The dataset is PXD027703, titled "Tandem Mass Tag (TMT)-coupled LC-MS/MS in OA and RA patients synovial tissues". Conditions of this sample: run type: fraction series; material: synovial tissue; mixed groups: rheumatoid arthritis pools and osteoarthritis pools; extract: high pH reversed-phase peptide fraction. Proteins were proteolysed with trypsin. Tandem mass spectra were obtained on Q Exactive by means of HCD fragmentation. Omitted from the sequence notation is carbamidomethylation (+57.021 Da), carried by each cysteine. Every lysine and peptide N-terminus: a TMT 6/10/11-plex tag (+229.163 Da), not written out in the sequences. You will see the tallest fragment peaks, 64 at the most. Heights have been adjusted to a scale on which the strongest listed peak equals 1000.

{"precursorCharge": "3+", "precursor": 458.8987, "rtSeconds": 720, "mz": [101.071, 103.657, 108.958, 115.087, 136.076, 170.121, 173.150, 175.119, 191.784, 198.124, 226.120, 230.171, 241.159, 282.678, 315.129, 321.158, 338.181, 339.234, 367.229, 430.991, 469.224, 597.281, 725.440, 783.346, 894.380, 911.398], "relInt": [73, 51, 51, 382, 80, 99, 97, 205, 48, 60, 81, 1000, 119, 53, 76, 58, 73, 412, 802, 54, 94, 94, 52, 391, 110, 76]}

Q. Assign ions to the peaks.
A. 101.071 imm Q, 136.076 imm Y, 175.119 y1+, 198.124 int(PQ-CO), 226.120 int(PQ), 230.171 whole tag, 315.129 int(QGE), 321.158 y2-NH3+, 338.181 y2+, 339.234 a1+, 367.229 b1+, 469.224 y3+, 597.281 y4+, 783.346 y6+, 894.380 y7-NH3+, 911.398 y7+

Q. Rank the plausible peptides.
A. HPQGEQMYR
Reliability: 99%

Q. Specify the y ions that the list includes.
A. y1, y2, y3, y4, y6 and y7.